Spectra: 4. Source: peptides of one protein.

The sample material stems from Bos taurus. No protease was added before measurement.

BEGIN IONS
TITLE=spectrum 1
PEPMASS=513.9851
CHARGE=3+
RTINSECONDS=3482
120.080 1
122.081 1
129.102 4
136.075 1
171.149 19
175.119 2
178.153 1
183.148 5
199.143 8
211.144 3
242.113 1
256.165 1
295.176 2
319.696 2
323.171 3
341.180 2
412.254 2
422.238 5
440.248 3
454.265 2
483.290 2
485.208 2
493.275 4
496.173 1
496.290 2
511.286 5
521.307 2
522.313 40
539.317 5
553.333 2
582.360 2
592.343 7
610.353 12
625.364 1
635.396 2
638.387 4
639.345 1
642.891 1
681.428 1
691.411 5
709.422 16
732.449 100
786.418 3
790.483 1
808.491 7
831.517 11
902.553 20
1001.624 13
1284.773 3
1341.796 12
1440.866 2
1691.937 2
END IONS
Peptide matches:
1) VVGPSVVAVPLPLHR - 99%
Labelled peaks:
175.119,y1
522.313,y4
635.396,y5
732.449,y6
831.517,y7
902.553,y8
1001.624,y9
1284.773,y12
642.891,y12(2+)
1341.796,y13
1440.866,y14
199.143,b2
256.165,b3
440.248,b5
539.317,b6
638.387,b7
709.422,b8
808.491,b9
422.238,b5-H2O
521.307,b6-H2O
691.411,b8-H2O
790.483,b9-H2O
171.149,a2
412.254,a5
681.428,a8
183.148,internal PL-CO
211.144,internal PL
242.113,internal GPS
341.180,internal VGPS
454.265,internal PSVVA
553.333,internal PSVVAV

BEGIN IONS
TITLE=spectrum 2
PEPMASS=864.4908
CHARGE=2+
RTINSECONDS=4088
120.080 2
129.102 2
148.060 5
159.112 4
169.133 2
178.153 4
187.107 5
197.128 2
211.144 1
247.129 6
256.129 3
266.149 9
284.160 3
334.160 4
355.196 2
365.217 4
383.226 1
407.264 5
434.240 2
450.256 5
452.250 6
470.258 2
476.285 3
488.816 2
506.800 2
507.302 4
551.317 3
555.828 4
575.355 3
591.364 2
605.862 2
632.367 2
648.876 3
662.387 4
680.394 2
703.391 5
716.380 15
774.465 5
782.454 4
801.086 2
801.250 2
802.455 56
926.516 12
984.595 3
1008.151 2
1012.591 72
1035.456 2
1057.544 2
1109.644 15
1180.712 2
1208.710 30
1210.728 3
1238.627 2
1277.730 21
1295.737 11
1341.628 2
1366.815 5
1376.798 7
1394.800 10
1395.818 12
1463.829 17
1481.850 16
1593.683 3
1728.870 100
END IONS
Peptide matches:
1) ISRAQFVPLPVSVSVE - 99%
Labelled peaks:
148.060,y1
247.129,y2
334.160,y3
716.380,y7
926.516,y9
703.391,b6
802.455,b7
450.256,b8(2+)
1012.591,b9
506.800,b9(2+)
1109.644,b10
1208.710,b11
1295.737,b12
1394.800,b13
1481.850,b14
1277.730,b12-H2O
1376.798,b13-H2O
1463.829,b14-H2O
774.465,a7
984.595,a9
1180.712,a11
1366.815,a13
159.112,internal VS-CO
169.133,internal VP-CO
187.107,internal VS
197.128,internal VP
211.144,internal PL
266.149,internal PVS-H2O
284.160,internal PVS
383.226,internal PVSV
407.264,internal VPLP
470.258,internal PVSVS
120.080,F immonium

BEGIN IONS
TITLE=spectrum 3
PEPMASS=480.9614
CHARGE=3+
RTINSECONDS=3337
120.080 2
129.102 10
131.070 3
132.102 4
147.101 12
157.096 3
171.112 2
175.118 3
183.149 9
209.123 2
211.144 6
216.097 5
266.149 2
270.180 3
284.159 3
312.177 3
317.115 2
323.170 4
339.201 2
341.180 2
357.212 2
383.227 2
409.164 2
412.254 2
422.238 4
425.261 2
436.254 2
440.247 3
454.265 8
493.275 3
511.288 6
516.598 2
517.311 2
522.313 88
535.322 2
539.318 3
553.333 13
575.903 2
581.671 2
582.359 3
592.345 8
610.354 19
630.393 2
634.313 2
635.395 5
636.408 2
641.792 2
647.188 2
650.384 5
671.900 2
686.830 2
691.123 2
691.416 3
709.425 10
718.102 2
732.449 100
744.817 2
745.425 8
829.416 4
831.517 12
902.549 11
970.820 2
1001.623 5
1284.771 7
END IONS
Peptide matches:
1) VGPSVVAVPLPLHR - 99%
Labelled peaks:
175.118,y1
312.177,y2
425.261,y3
522.313,y4
635.395,y5
732.449,y6
831.517,y7
902.549,y8
1001.623,y9
1284.771,y12
157.096,b2
341.180,b4
440.247,b5
539.318,b6
610.354,b7
709.425,b8
323.170,b4-H2O
422.238,b5-H2O
592.345,b7-H2O
691.416,b8-H2O
129.102,a2
412.254,a5
582.359,a7
171.112,internal VA
183.149,internal PL-CO
211.144,internal PL
266.149,internal PSV-H2O
270.180,internal VVA
284.159,internal PSV
357.212,internal SVVA
383.227,internal PSVV
454.265,internal PSVVA
553.333,internal PSVVAV

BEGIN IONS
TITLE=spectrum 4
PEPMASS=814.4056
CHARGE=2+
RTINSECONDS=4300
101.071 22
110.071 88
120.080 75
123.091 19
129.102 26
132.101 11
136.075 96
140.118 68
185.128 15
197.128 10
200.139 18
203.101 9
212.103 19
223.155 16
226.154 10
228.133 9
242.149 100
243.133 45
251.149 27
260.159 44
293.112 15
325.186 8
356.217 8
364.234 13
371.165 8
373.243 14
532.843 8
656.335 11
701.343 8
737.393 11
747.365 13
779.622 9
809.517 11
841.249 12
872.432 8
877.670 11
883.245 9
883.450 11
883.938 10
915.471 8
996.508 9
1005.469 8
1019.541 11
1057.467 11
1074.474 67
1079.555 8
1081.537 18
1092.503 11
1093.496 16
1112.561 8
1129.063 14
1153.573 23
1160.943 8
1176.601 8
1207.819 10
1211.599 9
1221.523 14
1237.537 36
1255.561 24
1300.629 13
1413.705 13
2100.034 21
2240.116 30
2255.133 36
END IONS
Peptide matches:
1) LATFNAESNGSYLQL - 99%
Labelled peaks:
132.101,y1
260.159,y2
373.243,y3
185.128,b2
747.365,b7
1005.469,b10
1092.503,b11
1255.561,b12
242.149,y2-H2O
243.133,y2-NH3
356.217,y3-NH3
1074.474,b11-H2O
1237.537,b12-H2O
101.071,Q immonium
120.080,F immonium
136.075,Y immonium

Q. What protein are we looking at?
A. Alpha-2-HS-glycoprotein (AHSG, P12763).

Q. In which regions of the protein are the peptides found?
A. LATFNAESNGSYLQL (168-182), ISRAQFVPLPVSVSVE (185-200), VVGPSVVAVPLPLHR (292-306), VGPSVVAVPLPLHR (293-306).

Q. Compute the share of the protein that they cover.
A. 13%, that is 46 of 359 residues.